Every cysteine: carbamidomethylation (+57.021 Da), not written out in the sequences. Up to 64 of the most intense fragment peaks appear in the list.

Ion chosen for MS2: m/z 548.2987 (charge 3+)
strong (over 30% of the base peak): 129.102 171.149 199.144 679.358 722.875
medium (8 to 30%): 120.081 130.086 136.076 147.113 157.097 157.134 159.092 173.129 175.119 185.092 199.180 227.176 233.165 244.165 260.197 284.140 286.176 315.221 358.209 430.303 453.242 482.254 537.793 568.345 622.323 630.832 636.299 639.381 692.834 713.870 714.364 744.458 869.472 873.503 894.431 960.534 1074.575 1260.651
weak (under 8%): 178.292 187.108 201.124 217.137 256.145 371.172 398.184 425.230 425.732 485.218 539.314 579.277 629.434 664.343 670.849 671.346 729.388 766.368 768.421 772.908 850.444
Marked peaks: y1-H2O at 129.102 | y1-NH3 at 130.086 | y1 at 147.113 | int(SP-CO) at 157.097 | Imm-W at 159.092 | a2 at 171.149 | int(SP) at 185.092 | int(VS) at 187.108 | b2 at 199.144 | int(LI-CO) at 199.180 | int(LI) at 227.176 | int(PW-CO) at 256.145 | y2 at 260.197 | int(PW) at 284.140 | b3 at 286.176 | y6++ at 315.221 | int(SPW) at 371.172 | int(PWN) at 398.184 | y4 at 430.303 | y12+++ at 453.242 | y13+++ at 482.254 | y10++ at 537.793 | y11-NH3++ at 622.323 | y6 at 629.434 | y11++ at 630.832 | y12-NH3++ at 670.849 | y12-NH3++ isotope at 671.346 | y12++ at 679.358 | y13-H2O++ at 713.870 | y13-NH3++ at 714.364 | y13++ at 722.875 | y7 at 744.458 | y8 at 873.503 | y9 at 960.534 | y10 at 1074.575 | y11 at 1260.651
Matches:
1. VVSPWNSEDAKGLIK - secure
Mods: none
Error: +1.0 ppm
Organism: Mus musculus
Observed mass: 1641.874 Da
Residues whose order the peaks leave open: A10-K11, G12-L13

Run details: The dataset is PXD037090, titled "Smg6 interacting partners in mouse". Derived from Mus musculus. Sample details: material: chromatoid body from testis; genotype: Smg6 germ-cell conditional knockout (Ngn3-Cre); extract: DDX4 immunoprecipitation (chromatoid body isolation). Peptides were generated by digestion with trypsin. Instrument and fragmentation method: LTQ Orbitrap Elite, HCD.